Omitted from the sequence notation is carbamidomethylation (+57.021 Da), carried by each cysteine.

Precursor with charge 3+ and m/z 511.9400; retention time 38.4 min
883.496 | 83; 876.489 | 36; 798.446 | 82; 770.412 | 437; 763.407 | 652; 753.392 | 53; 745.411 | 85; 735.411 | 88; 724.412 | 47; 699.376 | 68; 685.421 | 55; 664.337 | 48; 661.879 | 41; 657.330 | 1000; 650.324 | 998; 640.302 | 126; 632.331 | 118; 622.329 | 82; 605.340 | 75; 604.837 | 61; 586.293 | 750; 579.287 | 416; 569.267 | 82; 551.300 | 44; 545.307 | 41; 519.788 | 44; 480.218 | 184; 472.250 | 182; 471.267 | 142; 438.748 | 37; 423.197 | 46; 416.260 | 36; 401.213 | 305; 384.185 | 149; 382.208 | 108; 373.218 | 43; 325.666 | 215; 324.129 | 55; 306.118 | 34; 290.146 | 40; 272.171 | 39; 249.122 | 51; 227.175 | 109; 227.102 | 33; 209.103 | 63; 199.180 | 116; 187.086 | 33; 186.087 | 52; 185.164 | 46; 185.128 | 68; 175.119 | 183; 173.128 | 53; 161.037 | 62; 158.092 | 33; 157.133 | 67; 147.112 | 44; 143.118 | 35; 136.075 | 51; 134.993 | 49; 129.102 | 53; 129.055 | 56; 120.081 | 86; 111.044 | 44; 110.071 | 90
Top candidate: HADVGVALLANAPER with an M+1 precursor - 0.90
PTMs: none; Theoretical neutral mass: 1531.8107 Da; Cleavages seen: 12 of 14; Organism: Homo sapiens; Stretches of unproven order: H1-A2, P13-E14
Ion assignments: {"H immonium": 110.071, "int AL-CO": 157.133, "y(1)-NH3": 158.092, "y(1)": 175.119, "int AL": 185.128, "int AN": 186.087, "int LL-CO": 199.180, "b(2)": 209.103, "int PE": 227.102, "int LL": 227.175, "b(6)^2": 290.146, "b(3)-H2O": 306.118, "b(3)": 324.129, "b(7)^2": 325.666, "b(8)^2": 382.208, "y(3)-NH3": 384.185, "y(3)": 401.213, "b(4)": 423.197, "b(9)^2": 438.748, "y(4)": 472.250, "b(5)": 480.218, "y(5)-NH3": 569.267, "b(6)": 579.287, "y(5)": 586.293, "a(7)": 622.329, "y(6)-NH3": 640.302, "b(7)": 650.324, "y(6)": 657.330, "a(8)": 735.411, "y(7)-NH3": 753.392, "b(8)": 763.407, "y(7)": 770.412, "b(9)": 876.489, "y(8)": 883.496}

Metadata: The sample material stems from Homo sapiens. Digestion of the proteins employed trypsin. Peptides were fragmented with HCD.